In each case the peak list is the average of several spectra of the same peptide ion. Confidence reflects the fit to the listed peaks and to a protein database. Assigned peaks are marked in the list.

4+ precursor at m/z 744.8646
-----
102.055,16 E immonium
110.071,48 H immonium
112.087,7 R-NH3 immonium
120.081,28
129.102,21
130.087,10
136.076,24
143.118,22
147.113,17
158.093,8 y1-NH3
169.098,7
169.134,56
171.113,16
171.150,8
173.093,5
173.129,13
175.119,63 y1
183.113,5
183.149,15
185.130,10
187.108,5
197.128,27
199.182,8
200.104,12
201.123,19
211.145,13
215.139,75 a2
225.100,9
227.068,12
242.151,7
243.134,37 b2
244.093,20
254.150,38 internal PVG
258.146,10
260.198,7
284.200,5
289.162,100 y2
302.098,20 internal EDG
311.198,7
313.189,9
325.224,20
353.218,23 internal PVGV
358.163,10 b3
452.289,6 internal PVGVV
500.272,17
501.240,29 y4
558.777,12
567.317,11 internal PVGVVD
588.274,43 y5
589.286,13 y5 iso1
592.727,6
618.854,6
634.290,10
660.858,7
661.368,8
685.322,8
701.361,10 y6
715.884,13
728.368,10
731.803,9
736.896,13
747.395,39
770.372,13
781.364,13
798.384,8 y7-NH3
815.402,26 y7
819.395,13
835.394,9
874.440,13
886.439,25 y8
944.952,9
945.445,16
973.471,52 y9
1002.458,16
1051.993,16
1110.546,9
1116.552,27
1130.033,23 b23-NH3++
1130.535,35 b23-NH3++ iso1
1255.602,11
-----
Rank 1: LEDGLPVGVVDVVEGLDGCHSANISPDNR
Conf.: 0.90
Modified residues: none
Calculated monoisotopic mass: 2975.4295 Da
Cleavages seen: 10 of 28
Source protein: 6-phosphogluconolactonase (pgl, P52697)
Taxon: Escherichia coli
Residues the ladder does not order: L1-E2, G4-H20, P26-D27

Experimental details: The sample derives from Escherichia coli. Fragmented by HCD.